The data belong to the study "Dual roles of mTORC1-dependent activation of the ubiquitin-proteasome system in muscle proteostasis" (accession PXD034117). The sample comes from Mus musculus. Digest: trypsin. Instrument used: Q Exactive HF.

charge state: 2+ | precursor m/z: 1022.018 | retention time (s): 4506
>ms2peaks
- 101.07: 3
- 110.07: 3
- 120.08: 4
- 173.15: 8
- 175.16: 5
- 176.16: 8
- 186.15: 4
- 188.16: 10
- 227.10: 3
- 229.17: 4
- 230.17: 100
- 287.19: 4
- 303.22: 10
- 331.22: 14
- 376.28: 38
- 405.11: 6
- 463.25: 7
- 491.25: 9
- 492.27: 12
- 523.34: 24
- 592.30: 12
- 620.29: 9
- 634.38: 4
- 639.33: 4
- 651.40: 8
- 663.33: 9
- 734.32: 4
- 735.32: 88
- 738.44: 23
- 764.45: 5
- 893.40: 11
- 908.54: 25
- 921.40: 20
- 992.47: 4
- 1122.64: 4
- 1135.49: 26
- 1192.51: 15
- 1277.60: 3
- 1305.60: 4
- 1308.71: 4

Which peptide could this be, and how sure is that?
(tmt)-TC(cam)EDWVDGISQFK(tmt)
Reliability: 99%

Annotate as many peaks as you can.
101.07: immonium Q; 120.08: immonium F; 230.17: tag ion; 303.22: a1; 331.22: b1; 376.28: y1; 405.11: int. C(cam)ED; 463.25: a2; 491.25: b2; 523.34: y2; 592.30: a3; 620.29: b3; 634.38: y3-NH3; 651.40: y3; 735.32: b4; 738.44: y4; 893.40: a5; 908.54: y6; 921.40: b5; 1122.64: y8; 1135.49: b7; 1192.51: b8; 1277.60: a9; 1305.60: b9; 1308.71: y9